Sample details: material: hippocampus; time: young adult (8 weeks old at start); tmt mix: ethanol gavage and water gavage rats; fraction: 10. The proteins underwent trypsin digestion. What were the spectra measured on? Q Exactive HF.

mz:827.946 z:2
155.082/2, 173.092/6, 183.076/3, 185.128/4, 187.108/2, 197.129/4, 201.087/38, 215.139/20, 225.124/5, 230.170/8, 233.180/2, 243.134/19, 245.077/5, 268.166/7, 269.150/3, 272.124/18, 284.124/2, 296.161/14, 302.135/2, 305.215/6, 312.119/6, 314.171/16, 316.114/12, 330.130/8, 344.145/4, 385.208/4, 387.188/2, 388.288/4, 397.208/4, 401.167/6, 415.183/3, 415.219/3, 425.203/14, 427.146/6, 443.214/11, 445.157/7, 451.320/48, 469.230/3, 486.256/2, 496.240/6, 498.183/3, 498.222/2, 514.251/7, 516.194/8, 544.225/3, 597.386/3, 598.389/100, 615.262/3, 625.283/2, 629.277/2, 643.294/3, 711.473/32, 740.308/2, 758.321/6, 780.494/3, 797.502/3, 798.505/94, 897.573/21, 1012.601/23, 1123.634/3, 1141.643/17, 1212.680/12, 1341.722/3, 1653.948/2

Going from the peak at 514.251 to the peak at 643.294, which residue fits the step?
Difference 129.043, in line with glutamate (E) (residue mass 129.043).

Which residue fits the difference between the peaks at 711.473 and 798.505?
Measured gap 87.032 versus residue mass 87.032: a match to serine (S).

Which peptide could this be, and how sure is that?
ELAEAEDVSIFK(+304.21)
Confidence: confident, 99%
Runners-up: nothing close

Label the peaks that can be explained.
173.092 is int AE-28; 183.076 is int AE-18; 185.128 is int LA; 187.108 is int VS; 201.087 is int AE; 215.139 is a2; 225.124 is b2-18; 243.134 is b2; 245.077 is int ED; 272.124 is int AEA; 284.124 is int DVS-18; 296.161 is b3-18; 302.135 is int DVS; 305.215 is intact tag; 312.119 is int EAE-18; 314.171 is b3; 316.114 is int AED; 330.130 is int EAE; 344.145 is int EDV; 385.208 is int LAEA; 401.167 is int AEAE; 415.183 is int AEDV; 415.219 is a4; 425.203 is b4-18; 443.214 is b4; 445.157 is int EAED; 451.320 is y1; 486.256 is a5; 496.240 is b5-18; 514.251 is b5; 598.389 is y2; 625.283 is b6-18; 643.294 is b6; 711.473 is y3; 740.308 is b7-18; 758.321 is b7; 780.494 is y4-18; 798.505 is y4; 897.573 is y5; 1012.601 is y6; 1123.634 is y7-18; 1141.643 is y7; 1212.680 is y8; 1341.722 is y9

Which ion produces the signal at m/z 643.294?
m/z 643.294 is assigned as b6, that is, the first 6 residues (ELAEAE), charge 1+.

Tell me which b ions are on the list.
b2, b3, b4, b5, b6 and b7.